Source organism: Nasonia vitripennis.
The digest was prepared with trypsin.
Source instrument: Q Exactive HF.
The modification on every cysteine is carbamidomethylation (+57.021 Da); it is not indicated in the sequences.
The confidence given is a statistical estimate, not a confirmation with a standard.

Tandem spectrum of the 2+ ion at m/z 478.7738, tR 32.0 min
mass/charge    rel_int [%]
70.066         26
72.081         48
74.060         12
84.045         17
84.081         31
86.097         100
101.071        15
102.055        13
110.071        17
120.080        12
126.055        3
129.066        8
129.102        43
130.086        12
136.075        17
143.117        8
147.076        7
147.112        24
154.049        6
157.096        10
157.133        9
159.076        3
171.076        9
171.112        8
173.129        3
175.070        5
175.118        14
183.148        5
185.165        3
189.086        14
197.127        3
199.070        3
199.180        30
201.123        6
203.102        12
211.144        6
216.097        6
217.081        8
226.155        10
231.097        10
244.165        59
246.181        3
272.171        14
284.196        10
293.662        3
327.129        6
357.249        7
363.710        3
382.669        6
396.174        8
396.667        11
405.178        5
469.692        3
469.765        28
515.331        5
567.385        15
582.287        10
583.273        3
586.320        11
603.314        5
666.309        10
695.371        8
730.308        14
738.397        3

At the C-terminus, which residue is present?
K, lysine.

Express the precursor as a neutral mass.
Neutral mass = 2 × (m/z − 1.00728) = 955.533 Da.

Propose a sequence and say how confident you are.
QSSSPLLPK
Estimated probability: 99%

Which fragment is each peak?
m/z 147.11: y_1
m/z 244.17: y_2
m/z 357.25: y_3
m/z 567.39: y_5
m/z 284.20: y_5(2+)
m/z 216.10: b_2
m/z 129.10: y_1-H2O
m/z 130.09: y_1-NH3
m/z 226.16: y_2-H2O
m/z 199.07: b_2-NH3
m/z 582.29: b_6-H2O
m/z 583.27: b_6-NH3
m/z 695.37: b_7-H2O
m/z 101.07: a_1
m/z 469.77: precursor-H2O(2+)
m/z 70.07: immonium P
m/z 84.05: immonium Q-NH3
m/z 84.08: immonium K-NH3
m/z 86.10: immonium L/I